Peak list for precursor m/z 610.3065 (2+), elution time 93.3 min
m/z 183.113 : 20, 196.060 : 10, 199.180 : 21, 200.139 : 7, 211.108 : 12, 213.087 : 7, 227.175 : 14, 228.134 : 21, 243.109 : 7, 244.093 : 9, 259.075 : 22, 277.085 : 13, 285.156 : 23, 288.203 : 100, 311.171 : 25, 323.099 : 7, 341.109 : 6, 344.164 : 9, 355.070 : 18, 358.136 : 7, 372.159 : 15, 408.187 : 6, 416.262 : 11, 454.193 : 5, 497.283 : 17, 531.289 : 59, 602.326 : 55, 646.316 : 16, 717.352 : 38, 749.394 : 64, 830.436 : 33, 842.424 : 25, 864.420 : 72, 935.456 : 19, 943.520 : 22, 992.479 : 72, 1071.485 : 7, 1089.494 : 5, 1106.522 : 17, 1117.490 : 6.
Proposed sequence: LNGADFAGADLR
Certainty: firm, 99%
Modified residues: none
Molecular formula: C52H82N16O18
Precursor error: -0.7 ppm
Intensity explained: 60%
Bond coverage: 8 of 11
Protein match: Pentapeptide repeat family protein (CT1045, Q8KDK2)
Position in protein: 89-100
Species: Chlorobaculum tepidum
Measured neutral mass: 1218.598 Da
Peaks accounted for:
200.14 → a(2)+
211.11 → b(2)-NH3+
228.13 → b(2)+
243.11 → NGA internal
244.09 → GAD internal
285.16 → b(3)+
288.20 → y(2)+
358.14 → NGAD internal
454.19 → b(5)-NH3+
531.29 → y(5)+
602.33 → y(6)+
749.39 → y(7)+
864.42 → y(8)+
935.46 → y(9)+
992.48 → y(10)+
1089.49 → y(11)-NH3+
1106.52 → y(11)+

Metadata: The sample was taken from Chlorobaculum tepidum TLS. Sample conditions: material: whole cell lysate; time: 40 hours post incubation. Cleavage enzyme: trypsin. Precursor fragmentation: HCD.